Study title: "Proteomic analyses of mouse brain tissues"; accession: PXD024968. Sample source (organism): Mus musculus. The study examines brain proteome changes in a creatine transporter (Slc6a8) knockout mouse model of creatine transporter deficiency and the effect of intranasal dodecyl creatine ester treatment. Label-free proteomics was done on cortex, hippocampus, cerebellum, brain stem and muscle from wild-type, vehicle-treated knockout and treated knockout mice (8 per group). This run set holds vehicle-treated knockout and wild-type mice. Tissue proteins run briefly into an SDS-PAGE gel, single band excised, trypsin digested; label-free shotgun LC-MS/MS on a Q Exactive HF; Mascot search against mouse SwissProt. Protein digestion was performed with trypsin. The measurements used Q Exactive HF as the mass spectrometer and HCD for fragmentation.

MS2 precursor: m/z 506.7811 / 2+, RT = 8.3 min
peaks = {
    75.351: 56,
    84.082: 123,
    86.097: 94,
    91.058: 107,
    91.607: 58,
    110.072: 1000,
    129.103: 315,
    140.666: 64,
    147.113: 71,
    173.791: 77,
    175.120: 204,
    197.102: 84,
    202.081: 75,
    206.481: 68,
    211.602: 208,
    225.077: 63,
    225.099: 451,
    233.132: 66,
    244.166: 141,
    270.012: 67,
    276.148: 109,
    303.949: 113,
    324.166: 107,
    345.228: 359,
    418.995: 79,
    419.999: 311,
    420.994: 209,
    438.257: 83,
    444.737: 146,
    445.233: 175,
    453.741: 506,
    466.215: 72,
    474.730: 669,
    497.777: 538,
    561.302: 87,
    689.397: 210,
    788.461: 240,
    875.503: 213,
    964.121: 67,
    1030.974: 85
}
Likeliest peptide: HSVKTDGLR
Reliability: almost certain, 99%
Modified residues: none
Elemental formula: C42H73N15O14
Calculated mass: 1011.5461 Da
Error: +1.5 ppm
From protein: Titin (Ttn, A2ASS6)
Observed mass: 1011.548 Da
Order not fixed by the main ion series: T5-D6, G7-L8
Fragment matches: immonium H at 110.07, p-H2O 2+ at 497.78, b2 at 225.10, y3 at 345.23, y7 at 788.46, y8 at 875.50, y6 at 689.40, y1 at 175.12, immonium K-NH3 at 84.08, b3 at 324.17, immonium L/I at 86.10, y5 at 561.30, a2 at 197.10, y8 2+ at 438.26